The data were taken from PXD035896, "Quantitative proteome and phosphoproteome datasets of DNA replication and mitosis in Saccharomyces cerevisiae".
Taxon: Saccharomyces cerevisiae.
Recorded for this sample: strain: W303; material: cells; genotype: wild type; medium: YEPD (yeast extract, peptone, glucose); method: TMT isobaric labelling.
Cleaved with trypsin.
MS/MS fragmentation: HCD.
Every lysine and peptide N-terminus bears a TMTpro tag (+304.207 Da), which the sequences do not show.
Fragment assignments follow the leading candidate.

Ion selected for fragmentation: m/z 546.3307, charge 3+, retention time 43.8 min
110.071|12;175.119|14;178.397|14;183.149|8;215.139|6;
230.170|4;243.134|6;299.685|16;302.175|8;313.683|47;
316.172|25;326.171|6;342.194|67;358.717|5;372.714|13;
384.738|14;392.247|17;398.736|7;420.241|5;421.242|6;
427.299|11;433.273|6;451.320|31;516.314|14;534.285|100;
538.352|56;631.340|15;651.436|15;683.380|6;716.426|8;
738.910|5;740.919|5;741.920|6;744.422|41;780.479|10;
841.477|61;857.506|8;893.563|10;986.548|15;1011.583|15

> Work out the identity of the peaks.
451.320 -> y1, 538.352 -> y2, 651.436 -> y3, 780.479 -> y4, 893.563 -> y5, 420.241 -> b1, 534.285 -> b2, 631.340 -> b3, 744.422 -> b4, 857.506 -> b5, 986.548 -> b6, 392.247 -> a1, 716.426 -> a4, 215.139 -> int LE-28, 243.134 -> int LE

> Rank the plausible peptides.
* DNPLLEISK	very strong

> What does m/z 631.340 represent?
m/z 631.340 is assigned as b3, that is, the first 3 residues (DNP), charge 1+.

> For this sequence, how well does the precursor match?
Compared with the calculated m/z (546.3304), the error amounts to +0.6 ppm.